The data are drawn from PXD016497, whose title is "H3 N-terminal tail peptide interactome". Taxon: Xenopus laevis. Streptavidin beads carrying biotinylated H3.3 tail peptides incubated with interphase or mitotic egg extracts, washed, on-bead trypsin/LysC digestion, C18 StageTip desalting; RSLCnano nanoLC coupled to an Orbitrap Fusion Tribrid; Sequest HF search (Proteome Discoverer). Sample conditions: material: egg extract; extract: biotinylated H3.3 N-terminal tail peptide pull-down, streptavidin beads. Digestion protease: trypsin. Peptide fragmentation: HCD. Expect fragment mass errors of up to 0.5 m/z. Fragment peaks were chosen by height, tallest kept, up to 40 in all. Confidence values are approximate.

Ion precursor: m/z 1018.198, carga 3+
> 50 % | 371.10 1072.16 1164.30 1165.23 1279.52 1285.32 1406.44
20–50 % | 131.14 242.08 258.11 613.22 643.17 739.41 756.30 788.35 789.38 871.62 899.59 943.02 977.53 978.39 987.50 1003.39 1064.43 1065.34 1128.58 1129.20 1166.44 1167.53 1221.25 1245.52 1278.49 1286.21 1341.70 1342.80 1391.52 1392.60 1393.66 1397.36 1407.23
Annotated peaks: 788.35: y8, 1003.39: y10, 1072.16: y21^2+, 1128.58: y22^2+, 1164.30: y23^2+, 1285.32: y25^2+, 1341.70: y26^2+, 1406.44: y27^2+, 242.08: b2, 371.10: b3, 613.22: b5, 643.17: y6-17, 1397.36: y27-18^2+, 789.38: y8 isotope
Interpretation: IQELEIALGLRNPSGEEEASQGAVEALTK, probability 90%
Modifications: none; Molecular formula: C130H218N36O48; Calculated monoisotopic mass: 3051.5724 Da; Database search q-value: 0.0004; Precursor neutral mass: 3051.572 Da; Order not shown by the fragments: I1-Q2, G9-A19, S20-Q21, G22-K29